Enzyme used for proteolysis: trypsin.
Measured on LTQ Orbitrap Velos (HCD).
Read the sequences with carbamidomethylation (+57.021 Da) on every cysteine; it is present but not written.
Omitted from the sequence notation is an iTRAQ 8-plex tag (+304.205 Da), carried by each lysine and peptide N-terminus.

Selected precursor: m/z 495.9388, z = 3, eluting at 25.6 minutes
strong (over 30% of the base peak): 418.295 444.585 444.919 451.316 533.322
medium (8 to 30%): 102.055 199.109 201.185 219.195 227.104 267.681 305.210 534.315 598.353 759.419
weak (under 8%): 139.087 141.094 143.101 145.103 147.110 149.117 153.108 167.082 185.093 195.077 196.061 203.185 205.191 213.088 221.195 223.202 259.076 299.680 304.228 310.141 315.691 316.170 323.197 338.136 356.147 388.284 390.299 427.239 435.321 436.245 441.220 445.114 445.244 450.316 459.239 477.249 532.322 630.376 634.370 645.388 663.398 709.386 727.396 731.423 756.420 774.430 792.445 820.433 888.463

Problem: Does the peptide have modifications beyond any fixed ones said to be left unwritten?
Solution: Yes, it bears oxidation on M6.

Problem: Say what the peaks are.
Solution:
- y1+ +K, 451.32
- y2+ +M[Oxidation], 598.35
- y2++, 299.68
- y3+ +E, 727.40
- y5++ +PE, 477.25
- b1+ +L, 418.30
- b2+ +D, 533.32
- b3+ +P, 630.38
- b4+ +E, 759.42
- b5+ +E, 888.46
- y2-CH4SO++, 267.68
- y3-CH4SO+, 663.40
- y3-H2O+, 709.39
- y4-CH4SO+, 792.45
- y5-CH4SO++, 445.24
- a1+, 390.30
- a4+, 731.42
- int(PEE-H2O), 338.14
- int(PEE), 356.15
- Imm-E, 102.06
- whole tag, 305.21

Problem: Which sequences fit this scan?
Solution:
1. LDPEEM[Oxidation]K [0.99]

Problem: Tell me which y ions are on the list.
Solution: y1, y2, y3 and y5.